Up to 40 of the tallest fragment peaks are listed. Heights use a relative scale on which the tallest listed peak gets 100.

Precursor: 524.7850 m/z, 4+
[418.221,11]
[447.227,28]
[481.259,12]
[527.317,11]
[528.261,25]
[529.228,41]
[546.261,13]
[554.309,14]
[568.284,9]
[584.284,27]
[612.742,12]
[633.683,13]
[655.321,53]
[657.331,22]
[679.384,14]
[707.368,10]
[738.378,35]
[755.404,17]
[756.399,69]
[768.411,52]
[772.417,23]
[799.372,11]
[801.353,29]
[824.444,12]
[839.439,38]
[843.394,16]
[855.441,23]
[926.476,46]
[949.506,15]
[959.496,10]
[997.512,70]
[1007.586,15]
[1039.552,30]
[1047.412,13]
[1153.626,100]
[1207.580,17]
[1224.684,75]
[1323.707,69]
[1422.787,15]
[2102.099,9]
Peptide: QAAFQKVVAGVASALAHKYH
Conf.: 99%
Also possible: none in contention
Modified residues: none
Theoretical neutral mass: 2095.1327 Da
Error: -10.4 ppm
Intensity explained: 73%
Order not shown by the fragments: Q1-F4, G10-V11, K18-H20
Matched peaks: 418.221: b4+, 447.227: y3+, 528.261: b5-H2O+, 529.228: b5-NH3+, 546.261: b5+, 568.284: y11-H2O++, 584.284: y4+, 655.321: y5+, 657.331: b6-NH3+, 755.404: b7-H2O+, 756.399: b7-NH3+, 768.411: y6+, 839.439: y7+, 855.441: b8-NH3+, 926.476: y8+, 997.512: y9+, 1153.626: y11+, 1207.580: y12-NH3+, 1224.684: y12+, 1323.707: y13+, 1422.787: y14+

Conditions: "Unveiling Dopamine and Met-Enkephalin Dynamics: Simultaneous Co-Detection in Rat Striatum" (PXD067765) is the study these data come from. Organism: Rattus norvegicus. Fast-scan cyclic voltammetry at carbon microelectrodes was used to co-detect dopamine and met-enkephalin release in rat striatal slices under electrical stimulation of varying parameters. Peptides released from slices were captured on C18 microbeads and analysed by mass spectrometry to validate the enkephalin signals. Recorded for this sample: material: striatal slice releasate; extract: C18 microbead capture. Digestion: none; peptides measured without protease treatment. Instrument of acquisition: timsTOF Pro 2.